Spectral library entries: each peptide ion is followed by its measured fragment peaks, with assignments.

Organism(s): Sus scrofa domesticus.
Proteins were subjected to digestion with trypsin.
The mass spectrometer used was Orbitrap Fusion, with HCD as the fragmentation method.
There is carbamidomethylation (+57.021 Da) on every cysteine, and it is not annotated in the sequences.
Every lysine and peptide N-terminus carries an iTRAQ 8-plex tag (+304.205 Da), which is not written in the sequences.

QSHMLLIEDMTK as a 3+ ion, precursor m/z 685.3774
110.0715 106 Imm-H
141.0937 50
143.1017 55
147.1102 50
199.1809 53
201.1800 92
203.1839 118
205.1906 73
219.1906 85
221.1946 88
223.2011 51
305.2076 71
306.1794 50
315.1851 435
320.1773 154 b3-H2O++
328.6822 46
329.1826 999 b3++
380.7055 133
394.2019 45
394.7030 864 b4++
433.2666 190 b1+
437.2478 147
451.2450 618 b5++
451.3140 221 y1+
493.7900 51
502.2886 79 b2-H2O+
507.7872 181 b6++
520.2990 194 b2+
552.3620 168 y2+
594.3528 46
629.3613 63 a3+
639.3493 58 b3-H2O+
657.3581 338 b3+
683.4032 116 y3+
788.3980 128 b4+
798.4285 101 y4+
901.4835 102 b5+
927.4728 120 y5+
1014.5670 58 b6+
1040.5571 58 y6+
Match probability: 99%

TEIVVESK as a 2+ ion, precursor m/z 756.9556
110.0715 184
136.0758 187
139.0867 296
141.0934 469
143.1014 534
145.0987 269
145.1097 198
147.1101 474
149.1168 271
157.0972 238
158.0811 211
159.1043 361
160.0883 167
161.1114 167
163.1109 188
175.1194 154
201.1803 895
203.1837 999
205.1908 488
219.1911 560
221.1945 591
223.2011 308
305.2080 558
362.2256 183
388.2383 217
406.2554 221 b1+
418.2913 162
451.3123 588 y1+
507.3072 148 a2+
517.2874 169 b2-H2O+
535.2981 861 b2+
538.3478 418 y2+
620.3958 147 a3+
648.3832 755 b3+
667.3917 244 y3+
747.4521 642 b4+
766.4588 268 y4+
846.5242 254 b5+
865.5296 204 y5+
1208.7021 468
Match probability: 99%

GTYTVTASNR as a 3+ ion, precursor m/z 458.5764
110.0715 159
136.0759 966 Imm-Y
141.0943 119
143.1023 156
145.0976 229
147.1114 120
153.1072 303
157.0982 154
158.0928 124 y1-NH3+
159.1043 188
163.1112 215
173.1287 239
175.1192 373 y1+
183.0767 352
185.0823 160
201.1799 147
202.0844 129
203.1841 210
221.1948 127
221.6371 129
255.1088 118
272.1346 171 y2-NH3+
303.1919 141
305.2079 165
342.1404 136
359.1673 130 y3-NH3+
362.2292 626 b1+
376.1945 314 y3+
419.2464 210
435.2816 181 a2+
440.2776 155
445.2665 449 b2-H2O+
447.2304 434 y4+
451.3123 141
463.2771 596 b2+
548.2791 999 y5+
598.3453 187 a3+
626.3415 284 b3+
647.3487 265 y6+
709.3781 320 b4-H2O+
Match probability: 90%